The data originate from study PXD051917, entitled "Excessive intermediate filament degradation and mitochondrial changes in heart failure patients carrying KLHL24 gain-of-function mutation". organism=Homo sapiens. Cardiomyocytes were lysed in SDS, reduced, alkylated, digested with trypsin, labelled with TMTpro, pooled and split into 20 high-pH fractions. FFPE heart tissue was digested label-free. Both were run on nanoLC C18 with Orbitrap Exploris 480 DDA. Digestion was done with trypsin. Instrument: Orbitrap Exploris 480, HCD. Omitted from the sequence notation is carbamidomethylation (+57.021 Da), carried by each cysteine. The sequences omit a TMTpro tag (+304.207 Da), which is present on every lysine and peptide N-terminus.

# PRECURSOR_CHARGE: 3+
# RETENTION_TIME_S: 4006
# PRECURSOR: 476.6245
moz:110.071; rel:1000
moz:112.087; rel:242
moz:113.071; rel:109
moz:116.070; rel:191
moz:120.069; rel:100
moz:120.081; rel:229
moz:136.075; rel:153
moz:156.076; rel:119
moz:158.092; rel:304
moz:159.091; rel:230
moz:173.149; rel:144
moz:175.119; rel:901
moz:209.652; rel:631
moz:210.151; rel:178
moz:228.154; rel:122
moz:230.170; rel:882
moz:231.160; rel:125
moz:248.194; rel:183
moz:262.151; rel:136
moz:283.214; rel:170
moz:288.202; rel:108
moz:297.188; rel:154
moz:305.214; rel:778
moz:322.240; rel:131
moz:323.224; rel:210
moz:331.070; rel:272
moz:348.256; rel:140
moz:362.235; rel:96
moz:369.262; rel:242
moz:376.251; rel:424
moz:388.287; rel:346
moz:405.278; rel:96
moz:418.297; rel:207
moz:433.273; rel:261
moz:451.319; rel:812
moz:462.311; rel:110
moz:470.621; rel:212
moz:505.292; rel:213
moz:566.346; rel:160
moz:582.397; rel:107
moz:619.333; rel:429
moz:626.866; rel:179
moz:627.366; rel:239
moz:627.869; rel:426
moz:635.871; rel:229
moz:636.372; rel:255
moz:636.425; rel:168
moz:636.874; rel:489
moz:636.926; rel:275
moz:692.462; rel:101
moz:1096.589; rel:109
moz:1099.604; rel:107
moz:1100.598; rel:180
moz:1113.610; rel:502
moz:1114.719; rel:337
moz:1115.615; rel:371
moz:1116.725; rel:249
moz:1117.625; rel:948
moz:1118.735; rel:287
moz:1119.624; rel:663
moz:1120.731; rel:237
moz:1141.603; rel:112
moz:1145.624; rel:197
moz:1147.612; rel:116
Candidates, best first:
#1 KVSWSGR (high, 85%)
Mods: only the fixed ones
Calculated mass: 1426.8542 Da
Error: -1.8 ppm
Share of listed intensity explained: 18%
Organism: Homo sapiens
Neutral mass: 1426.852 Da
Order not fixed by the main ion series: V2-S3, W4-G6
Peak labels: 175.119 is y1, 369.262 is b1^2+, 462.311 is b3^2+, 627.366 is b6^2+, 158.092 is y1-NH3, 470.621 is parent-H2O^3+, 112.087 is imm(R-NH3), 159.091 is imm(W), 305.214 is cleaved tag